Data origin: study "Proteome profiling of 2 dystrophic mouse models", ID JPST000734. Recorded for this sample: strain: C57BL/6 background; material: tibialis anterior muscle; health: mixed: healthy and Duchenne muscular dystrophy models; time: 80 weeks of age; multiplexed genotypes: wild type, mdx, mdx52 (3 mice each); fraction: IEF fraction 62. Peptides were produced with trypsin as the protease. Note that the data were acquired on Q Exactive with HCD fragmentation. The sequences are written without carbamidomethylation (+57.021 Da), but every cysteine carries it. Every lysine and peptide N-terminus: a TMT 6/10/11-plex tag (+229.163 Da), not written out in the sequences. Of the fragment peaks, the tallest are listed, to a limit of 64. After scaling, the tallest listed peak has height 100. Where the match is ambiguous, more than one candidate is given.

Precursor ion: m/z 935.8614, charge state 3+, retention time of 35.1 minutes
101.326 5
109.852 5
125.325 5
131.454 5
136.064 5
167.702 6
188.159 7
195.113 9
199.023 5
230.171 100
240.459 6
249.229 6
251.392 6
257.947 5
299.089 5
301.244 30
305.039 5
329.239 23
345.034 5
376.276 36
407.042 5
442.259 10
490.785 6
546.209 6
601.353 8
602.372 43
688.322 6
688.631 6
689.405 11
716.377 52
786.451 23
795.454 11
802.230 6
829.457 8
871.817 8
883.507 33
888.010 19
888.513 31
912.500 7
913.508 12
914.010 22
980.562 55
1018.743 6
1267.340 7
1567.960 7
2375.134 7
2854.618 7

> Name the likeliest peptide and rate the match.
VTGNDITTPPNKEPPPSPEK - 99%

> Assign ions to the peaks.
int(PP) at 195.113; tag ion at 230.171; a1 at 301.244; b1 at 329.239; y1 at 376.276; y6++ at 442.259; y7++ at 490.785; b4 at 601.353; y3 at 602.372; y4 at 689.405; b5 at 716.377; y5 at 786.451; int(PPNKE) at 795.454; b6 at 829.457; y6 at 883.507; y12++ at 888.010; y12++ isotope at 888.513; b7-H2O at 912.500; b13++ at 913.508; b13++ isotope at 914.010; y7 at 980.562

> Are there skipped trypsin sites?
The peptide has 1, after K12.